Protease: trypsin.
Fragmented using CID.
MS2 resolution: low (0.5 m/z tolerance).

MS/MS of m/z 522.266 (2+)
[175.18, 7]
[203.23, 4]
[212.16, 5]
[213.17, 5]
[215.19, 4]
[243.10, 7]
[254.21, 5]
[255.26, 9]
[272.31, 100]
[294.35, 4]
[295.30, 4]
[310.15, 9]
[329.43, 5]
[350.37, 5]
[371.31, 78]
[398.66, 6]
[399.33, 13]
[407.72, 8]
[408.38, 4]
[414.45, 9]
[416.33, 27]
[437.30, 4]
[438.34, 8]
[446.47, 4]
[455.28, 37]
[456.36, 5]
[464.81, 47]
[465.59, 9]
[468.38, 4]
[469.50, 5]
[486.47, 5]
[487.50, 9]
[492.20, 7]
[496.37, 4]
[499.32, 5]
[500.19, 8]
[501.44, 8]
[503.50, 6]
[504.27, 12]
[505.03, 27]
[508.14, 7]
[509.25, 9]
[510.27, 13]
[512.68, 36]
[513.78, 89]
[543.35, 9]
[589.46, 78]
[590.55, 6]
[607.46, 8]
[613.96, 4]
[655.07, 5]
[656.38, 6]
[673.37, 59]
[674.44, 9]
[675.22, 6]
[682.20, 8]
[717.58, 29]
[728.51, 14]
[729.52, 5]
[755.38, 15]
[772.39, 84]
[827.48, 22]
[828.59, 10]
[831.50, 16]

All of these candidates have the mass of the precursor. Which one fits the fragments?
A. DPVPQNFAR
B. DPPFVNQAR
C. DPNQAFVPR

Best fit: C

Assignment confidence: 99%
Ion assignments:
175.18  y1
213.17  b2
254.21  y2-H2O
255.26  y2-NH3
272.31  y2
295.30  y5²⁺
310.15  b3-NH3
371.31  y3
416.33  y7²⁺
437.30  b4-H2O
455.28  b4
456.36  b4 isotope
464.81  y8²⁺
509.25  b5-NH3
589.46  y5
590.55  y5 isotope
656.38  b6-NH3
673.37  b6
674.44  b6 isotope
717.58  y6
755.38  b7-NH3
772.39  b7
831.50  y7